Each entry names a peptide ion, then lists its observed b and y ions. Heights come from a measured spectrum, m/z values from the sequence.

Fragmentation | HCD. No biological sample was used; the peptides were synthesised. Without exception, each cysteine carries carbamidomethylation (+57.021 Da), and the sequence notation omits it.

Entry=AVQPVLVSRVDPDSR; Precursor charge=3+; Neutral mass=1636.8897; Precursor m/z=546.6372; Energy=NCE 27
670.3701 / 100.00 = y12^2
734.3994 / 28.00 = y13^2
262.1510 / 20.00 = y2
474.2307 / 15.00 = y4
171.1128 / 12.00 = b2
299.1714 / 11.00 = b3
515.7675 / 9.00 = y9^2
466.2332 / 8.00 = y8^2
572.3094 / 8.00 = y10^2
621.8437 / 4.00 = y11^2

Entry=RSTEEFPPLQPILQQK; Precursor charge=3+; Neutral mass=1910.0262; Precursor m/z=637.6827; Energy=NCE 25
750.3417 / 100.00 = b6
726.4509 / 97.02 = y6
581.3531 / 60.01 = y10^2
424.2009 / 36.01 = b7^2
363.7291 / 29.00 = y6^2
472.7273 / 24.00 = b8^2
1057.5312 / 18.01 = b9
603.2733 / 16.00 = b5
1064.6462 / 16.00 = y9
593.2986 / 14.00 = b10^2
1185.5898 / 14.00 = b10
854.5094 / 11.00 = y7
529.2693 / 10.00 = b9^2
375.6745 / 6.00 = b6^2
516.3140 / 6.00 = y4
847.3945 / 5.00 = b7
967.5935 / 4.00 = y8
629.3981 / 3.00 = y5
1161.6990 / 3.00 = y10
275.1714 / 2.00 = y2
403.2299 / 2.00 = y3
427.7584 / 2.00 = y7^2
532.8268 / 2.00 = y9^2
147.1128 / 1.00 = y1
474.2307 / 1.00 = b4
641.8250 / 1.00 = b11^2

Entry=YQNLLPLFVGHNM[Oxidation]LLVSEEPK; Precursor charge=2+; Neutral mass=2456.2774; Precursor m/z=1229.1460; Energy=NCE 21
1825.9517 / 100.00 = y16
913.4795 / 98.68 = y16^2
632.3402 / 73.34 = b5
519.2562 / 43.99 = b4
1107.5668 / 36.01 = b19^2
1369.6780 / 36.01 = y12
244.1656 / 34.67 = y2
970.0215 / 34.67 = y17^2
589.2828 / 32.01 = y5
1083.5850 / 21.34 = y19^2
1088.6139 / 18.66 = b9
1869.0092 / 17.33 = b16
842.4771 / 16.00 = b7
1615.8148 / 14.66 = y14
373.2082 / 13.33 = y3
688.3512 / 13.33 = y6
989.5455 / 13.33 = b8
1468.7465 / 13.33 = y13
406.1721 / 12.00 = b3

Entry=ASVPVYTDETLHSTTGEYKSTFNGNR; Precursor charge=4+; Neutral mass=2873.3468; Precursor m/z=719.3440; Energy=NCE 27
873.0770 / 100.00 = y23^3
807.7033 / 64.31 = y21^3
1211.0513 / 24.28 = y21^2
795.3744 / 18.57 = y7
849.8951 / 17.14 = y15^2
840.7261 / 15.71 = y22^3
1129.5197 / 14.28 = y20^2
753.3489 / 12.85 = y20^3
543.7700 / 10.00 = y9^2
681.3240 / 10.00 = y18^3
781.3657 / 10.00 = y14^2
906.4372 / 10.00 = y16^2
1078.9958 / 7.14 = y19^2
566.9326 / 5.71 = y15^3
1021.4823 / 5.71 = y18^2
159.0764 / 4.28 = b2
708.3423 / 4.28 = y6
737.8497 / 4.28 = y13^2
956.9610 / 4.28 = y17^2
460.2263 / 2.86 = y4
462.2383 / 2.86 = y8^2
607.2947 / 2.86 = y5
687.3259 / 2.86 = y12^2
906.0998 / 2.86 = y24^3
923.4694 / 2.86 = y8
1260.5854 / 2.86 = y22^2
175.1190 / 1.43 = y1
608.2913 / 1.43 = y10^2

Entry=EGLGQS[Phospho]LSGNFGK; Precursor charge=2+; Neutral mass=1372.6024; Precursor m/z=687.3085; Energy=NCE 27
609.2991 / 100.00 = y6
889.3815 / 62.99 = y8
204.1343 / 54.98 = y2
522.2671 / 52.98 = y5
1074.4615 / 46.00 = y10
722.3832 / 36.01 = y7
187.0713 / 34.01 = b2
351.2027 / 32.01 = y3
594.2764 / 28.00 = y11^2
147.1128 / 23.00 = y1
537.7344 / 22.00 = y10^2
300.1554 / 13.00 = b3
465.2456 / 12.00 = y4
509.2237 / 12.00 = y9^2
622.7872 / 10.00 = y12^2
357.1768 / 7.00 = b4
485.2354 / 7.00 = b5
1017.4401 / 5.00 = y9

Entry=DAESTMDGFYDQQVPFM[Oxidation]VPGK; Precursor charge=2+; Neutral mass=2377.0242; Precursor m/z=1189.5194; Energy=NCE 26
791.4120 / 100.00 = y7
301.1870 / 66.02 = y3
400.2554 / 13.00 = y4
890.4804 / 11.00 = y8
954.3510 / 7.00 = b9
1261.6245 / 7.00 = y11
1424.6879 / 7.00 = y12
1587.6268 / 7.00 = b14
316.1139 / 4.00 = b3
547.2908 / 4.00 = y5
750.2610 / 4.00 = b7
1018.5390 / 4.00 = y9
1146.5975 / 4.00 = y10
635.2341 / 3.00 = b6
1117.4143 / 3.00 = b10
147.1128 / 2.00 = y1
204.1343 / 2.00 = y2
403.1460 / 2.00 = b4
504.1936 / 2.00 = b5
807.2825 / 2.00 = b8
1488.5583 / 2.00 = b13
694.3593 / 1.00 = y6
1232.4412 / 1.00 = b11

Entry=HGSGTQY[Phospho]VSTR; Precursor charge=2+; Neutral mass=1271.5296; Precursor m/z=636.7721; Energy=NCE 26
195.0876 / 100.00 = b2
1078.4564 / 93.02 = y9
1135.4779 / 68.99 = y10
991.4244 / 31.01 = y8
568.2474 / 25.00 = b6
282.1197 / 20.00 = b3
910.3455 / 16.00 = b8
363.1987 / 14.00 = y3
175.1190 / 13.00 = y1
705.2968 / 11.00 = y5
462.2671 / 10.00 = y4
934.4030 / 10.00 = y7
811.2770 / 8.00 = b7
833.3553 / 8.00 = y6
339.1411 / 7.00 = b4
440.1888 / 6.00 = b5
276.1666 / 3.00 = y2
1098.4252 / 3.00 = b10

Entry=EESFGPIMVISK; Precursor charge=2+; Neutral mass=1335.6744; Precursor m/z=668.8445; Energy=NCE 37
844.4961 / 100.00 = y8
234.1448 / 64.99 = y2
347.2289 / 56.01 = y3
577.3378 / 56.01 = y5
787.4746 / 54.00 = y7
259.0925 / 45.00 = b2
446.2973 / 41.99 = y4
394.2409 / 28.00 = y7^2
147.1128 / 25.00 = y1
1078.5966 / 23.00 = y10
690.4219 / 15.00 = y6
991.5645 / 15.00 = y9
346.1245 / 12.00 = b3
422.7517 / 4.00 = y8^2

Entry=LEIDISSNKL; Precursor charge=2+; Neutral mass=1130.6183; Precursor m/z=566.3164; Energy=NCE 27
243.1339 / 100.00 = b2
889.4989 / 83.98 = y8
776.4149 / 52.98 = y7
548.3038 / 39.99 = y5
661.3879 / 25.00 = y6
471.2449 / 18.99 = b4
1018.5415 / 16.00 = y9
461.2718 / 10.00 = y4
356.2180 / 6.00 = b3
445.2531 / 6.00 = y8^2
758.3931 / 6.00 = b7
260.1969 / 5.00 = y2
374.2398 / 4.00 = y3
584.3290 / 4.00 = b5
1000.5309 / 4.00 = b9
132.1019 / 2.00 = y1

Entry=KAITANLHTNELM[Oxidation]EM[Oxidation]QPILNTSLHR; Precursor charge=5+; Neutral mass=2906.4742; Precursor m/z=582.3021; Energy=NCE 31
727.3846 / 100.00 = y6
597.3173 / 96.83 = b11^2
525.8063 / 82.52 = y9^2
840.4686 / 69.82 = y7
653.8593 / 58.74 = b12^2
512.2939 / 44.43 = y4
613.3416 / 41.26 = y5
791.8983 / 38.09 = b14^2
425.2619 / 36.50 = y3
727.8746 / 34.91 = y12^2
175.1190 / 30.15 = y1
312.1779 / 30.15 = y2
1050.6055 / 22.22 = y9
577.2798 / 20.63 = b15^3
420.7379 / 14.28 = y7^2
532.7960 / 14.28 = b10^2
953.5527 / 12.70 = y8
485.2538 / 9.52 = b13^3
200.1394 / 7.93 = b2
313.2234 / 7.93 = b3
364.1959 / 7.93 = y6^2
865.4160 / 7.93 = b15^2
929.4453 / 7.93 = b16^2
256.6506 / 6.35 = y4^2
350.8733 / 6.35 = y9^3
712.4352 / 6.35 = b7
243.1330 / 4.76 = y6^3
307.1745 / 4.76 = y5^2
477.2800 / 4.76 = y8^2
485.5855 / 4.76 = y12^3
619.9659 / 4.76 = b16^3
770.3841 / 4.76 = y19^3
1178.6641 / 4.76 = y10
213.1346 / 3.17 = y3^2
528.2679 / 3.17 = b14^3
799.4031 / 3.17 = b21^3
801.3923 / 3.17 = y13^2
849.4941 / 3.17 = b8
950.5418 / 3.17 = b9

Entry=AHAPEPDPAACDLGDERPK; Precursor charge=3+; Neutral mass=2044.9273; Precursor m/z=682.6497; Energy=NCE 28
883.9044 / 100.00 = y16^2
209.1033 / 98.00 = b2
280.1404 / 98.00 = b3
770.8566 / 60.99 = y14^2
664.8168 / 60.01 = y12^2
919.4229 / 58.98 = y17^2
701.3577 / 35.01 = y6
718.3155 / 31.01 = b7
529.3093 / 24.00 = y4
408.1878 / 22.00 = b8^2
814.4418 / 22.00 = y7
1089.4994 / 22.00 = y9
929.4687 / 18.99 = y8
1328.6263 / 18.99 = y12
957.4424 / 15.00 = b10
1160.5365 / 15.00 = y10
886.4053 / 14.00 = b9
443.7063 / 12.00 = b9^2
545.2533 / 12.00 = y9^2
506.2358 / 11.00 = b5
479.2249 / 9.00 = b10^2
580.7719 / 9.00 = y10^2
1232.5001 / 8.00 = b12
407.7245 / 6.00 = y7^2
644.3362 / 6.00 = y5
835.3779 / 6.00 = y15^2
244.1656 / 5.00 = y2
400.2667 / 5.00 = y3
616.7537 / 5.00 = b12^2
1540.7061 / 5.00 = y14
265.1583 / 4.00 = y4^2
1231.5736 / 4.00 = y11
351.1825 / 3.00 = y6^2
465.2380 / 3.00 = y8^2
673.2957 / 3.00 = b13^2
901.8918 / 3.00 = b17^2
147.1128 / 2.00 = y1
1117.4731 / 2.00 = b11
322.6718 / 1.00 = y5^2
616.2904 / 1.00 = y11^2
759.3199 / 1.00 = b15^2

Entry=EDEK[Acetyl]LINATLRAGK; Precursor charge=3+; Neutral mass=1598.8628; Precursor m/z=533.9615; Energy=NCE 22
528.8298 / 100.00 = y10^2
472.2878 / 74.02 = y9^2
415.7458 / 41.99 = y8^2
613.8826 / 28.00 = y11^2
678.4039 / 20.00 = y12^2
358.7243 / 6.00 = y7^2
735.9174 / 5.00 = y13^2
830.4843 / 4.00 = y8
245.0768 / 3.00 = b2
323.2057 / 3.00 = y6^2
645.4042 / 3.00 = y6
544.2249 / 2.00 = b4
544.3566 / 2.00 = y5
657.3090 / 2.00 = b5
716.4413 / 2.00 = y7